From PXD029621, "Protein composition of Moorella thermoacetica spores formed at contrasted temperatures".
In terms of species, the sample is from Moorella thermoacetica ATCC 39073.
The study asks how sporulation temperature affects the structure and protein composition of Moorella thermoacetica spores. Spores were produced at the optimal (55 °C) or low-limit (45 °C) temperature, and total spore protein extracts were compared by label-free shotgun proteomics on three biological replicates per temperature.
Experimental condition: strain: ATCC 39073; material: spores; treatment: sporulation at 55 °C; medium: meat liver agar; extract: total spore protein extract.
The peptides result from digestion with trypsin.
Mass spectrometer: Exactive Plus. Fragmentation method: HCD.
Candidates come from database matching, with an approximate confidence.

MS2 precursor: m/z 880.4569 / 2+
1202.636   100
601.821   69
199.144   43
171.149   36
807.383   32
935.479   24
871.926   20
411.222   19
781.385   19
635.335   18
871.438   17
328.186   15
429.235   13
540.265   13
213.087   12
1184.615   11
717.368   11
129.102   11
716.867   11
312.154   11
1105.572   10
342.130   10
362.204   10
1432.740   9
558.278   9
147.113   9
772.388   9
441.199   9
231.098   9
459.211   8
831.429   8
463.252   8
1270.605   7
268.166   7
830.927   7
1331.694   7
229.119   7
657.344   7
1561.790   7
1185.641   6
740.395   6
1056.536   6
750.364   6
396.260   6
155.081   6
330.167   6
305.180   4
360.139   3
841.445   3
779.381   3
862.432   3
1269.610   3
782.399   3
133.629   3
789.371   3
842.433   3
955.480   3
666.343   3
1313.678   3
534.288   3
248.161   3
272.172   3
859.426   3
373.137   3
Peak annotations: y1-H2O at 129.102, y1 at 147.113, int PG at 155.081, a2 at 171.149, b2 at 199.144, int ET-H2O at 213.087, int VE at 229.119, int ET at 231.098, y2 at 248.161, int PGI at 268.166, y3 at 305.180, int VET-H2O at 312.154, b3 at 328.186, int VET at 330.167, int ETE-H2O at 342.130, int ETE at 360.139, y4 at 362.204, int PGIK at 396.260, b4-H2O at 411.222, b4 at 429.235, int VETE at 459.211, y5 at 463.252, y6 at 534.288, b5-H2O at 540.265, b5 at 558.278, y13²⁺ at 601.821, y7 at 635.335, y14-H2O²⁺ at 657.344, y14²⁺ at 666.343, y15²⁺ at 716.867, y15²⁺ isotope at 717.368, y8 at 750.364, y16-H2O²⁺ at 772.388, y16²⁺ at 781.385, y9-H2O at 789.371, y9 at 807.383, y17²⁺ at 830.927, y17²⁺ isotope at 831.429, y10 at 935.479, y12 at 1105.572, y13-H2O at 1184.615, y13 at 1202.636, y14-H2O at 1313.678, y14 at 1331.694, y15 at 1432.740
Hits:
#1 VVETEPGIKGDTATGGTK, high, 99%
Modified residues: none
Elemental formula: C74H126N20O29
Monoisotopic mass: 1758.9000 Da
Explained intensity: 85%
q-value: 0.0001
Protein match: Elongation factor P (efp, Q2RI92)
Protein positions: 133-150
Organism: Moorella thermoacetica
Order taken from the database: G7-I8